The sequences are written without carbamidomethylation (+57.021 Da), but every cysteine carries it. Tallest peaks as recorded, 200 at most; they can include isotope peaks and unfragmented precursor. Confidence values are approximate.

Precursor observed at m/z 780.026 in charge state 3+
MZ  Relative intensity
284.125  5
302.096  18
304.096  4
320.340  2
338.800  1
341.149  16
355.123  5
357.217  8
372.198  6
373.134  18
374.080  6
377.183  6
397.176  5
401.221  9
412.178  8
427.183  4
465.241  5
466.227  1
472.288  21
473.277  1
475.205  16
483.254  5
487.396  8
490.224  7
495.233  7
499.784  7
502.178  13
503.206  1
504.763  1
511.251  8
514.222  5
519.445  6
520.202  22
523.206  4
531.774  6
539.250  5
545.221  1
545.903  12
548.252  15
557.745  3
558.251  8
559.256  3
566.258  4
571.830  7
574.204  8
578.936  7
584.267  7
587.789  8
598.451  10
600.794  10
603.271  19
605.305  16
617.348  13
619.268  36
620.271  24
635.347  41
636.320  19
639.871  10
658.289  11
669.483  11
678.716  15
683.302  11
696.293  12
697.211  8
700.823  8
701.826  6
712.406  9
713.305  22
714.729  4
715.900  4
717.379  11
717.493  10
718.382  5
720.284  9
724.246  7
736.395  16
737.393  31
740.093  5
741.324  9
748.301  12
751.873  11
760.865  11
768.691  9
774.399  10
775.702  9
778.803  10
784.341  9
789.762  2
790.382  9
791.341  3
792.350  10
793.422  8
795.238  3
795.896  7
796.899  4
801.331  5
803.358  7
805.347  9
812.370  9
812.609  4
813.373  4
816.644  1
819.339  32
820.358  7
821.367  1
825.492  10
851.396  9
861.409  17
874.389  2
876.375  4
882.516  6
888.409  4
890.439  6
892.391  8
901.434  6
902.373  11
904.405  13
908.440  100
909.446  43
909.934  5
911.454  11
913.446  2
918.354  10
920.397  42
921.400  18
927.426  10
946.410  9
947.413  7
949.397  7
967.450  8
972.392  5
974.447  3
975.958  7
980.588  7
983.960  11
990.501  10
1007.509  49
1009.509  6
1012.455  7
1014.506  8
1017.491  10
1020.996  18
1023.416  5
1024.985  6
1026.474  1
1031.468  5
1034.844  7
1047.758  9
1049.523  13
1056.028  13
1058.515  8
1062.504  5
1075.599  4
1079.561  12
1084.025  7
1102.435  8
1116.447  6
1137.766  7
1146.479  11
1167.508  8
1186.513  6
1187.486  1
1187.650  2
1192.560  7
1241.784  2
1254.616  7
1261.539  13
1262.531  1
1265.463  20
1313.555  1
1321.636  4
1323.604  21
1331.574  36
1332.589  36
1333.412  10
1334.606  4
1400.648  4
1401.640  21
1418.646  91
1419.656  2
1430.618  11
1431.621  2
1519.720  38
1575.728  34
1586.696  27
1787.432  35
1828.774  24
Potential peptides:
1. DGEAFVEATPENAVN(+0.98)GTYPLSR, 99%
Modified residues: deamidation on N15
Formula: C101H152N26O38
Calculated mass: 2337.0761 Da
Explained intensity: 37%
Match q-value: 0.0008
Measured neutral mass: 2337.056 Da
Order taken from the database: D1-E3, N12-A13, P19-R22
Ion assignments:
302.096	b3
355.123	b4-H2O
357.217	y3-H2O
373.134	b4
412.178	internal-PENA
472.288	y4
511.251	internal-PENAV
520.202	b5
587.789	y11-H2O^2+
617.348	y5-H2O
619.268	b6
620.271	b6 isotope
635.347	y5
736.395	y6
748.301	b7
751.873	y14-NH3^2+
793.422	y7
795.896	y15^2+
801.331	b8-H2O
819.339	b8
851.396	y16-H2O^2+
890.439	y8-H2O
901.434	y17-NH3^2+
902.373	b9-H2O
908.440	y8
909.446	y8 isotope
909.934	y17^2+
920.397	b9
921.400	b9 isotope
990.501	y9-NH3
1007.509	y9
1146.479	b11
1313.555	b13-H2O
1321.636	y12
1331.574	b13
1332.589	b13 isotope
1400.648	y13-H2O
1401.640	y13-NH3
1430.618	b14
1431.621	b14 isotope
1519.720	y14

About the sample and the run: Digestion was done with trypsin. The spectra were recorded on timsTOF Pro.